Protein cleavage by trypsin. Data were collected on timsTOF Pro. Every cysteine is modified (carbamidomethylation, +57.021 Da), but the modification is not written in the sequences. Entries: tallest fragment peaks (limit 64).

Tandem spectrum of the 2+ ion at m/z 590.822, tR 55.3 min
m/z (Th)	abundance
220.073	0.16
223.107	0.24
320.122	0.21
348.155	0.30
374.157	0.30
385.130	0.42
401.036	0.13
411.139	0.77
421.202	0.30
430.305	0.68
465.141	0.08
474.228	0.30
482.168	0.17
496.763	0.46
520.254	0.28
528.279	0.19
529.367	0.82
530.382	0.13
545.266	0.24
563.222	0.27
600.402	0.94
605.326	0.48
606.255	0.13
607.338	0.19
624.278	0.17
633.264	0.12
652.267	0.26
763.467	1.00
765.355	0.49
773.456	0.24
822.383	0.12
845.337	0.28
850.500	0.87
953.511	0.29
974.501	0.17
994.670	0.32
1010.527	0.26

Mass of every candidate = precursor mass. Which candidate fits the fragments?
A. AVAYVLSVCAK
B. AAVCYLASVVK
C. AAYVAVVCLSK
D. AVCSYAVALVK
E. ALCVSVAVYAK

Candidate D. Matched b and y ions: 1 for A, 0 for B, 0 for C, 8 for D and 0 for E.

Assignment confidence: 99%
Peak assignments:
- int SYAV, 421.20
- y4, 430.31
- int CSYA, 482.17
- y9-H2O^2+, 496.76
- y5, 529.37
- b5-H2O, 563.22
- y6, 600.40
- a6, 624.28
- b6, 652.27
- y7, 763.47
- b8, 822.38
- y8, 850.50
- y9, 1010.53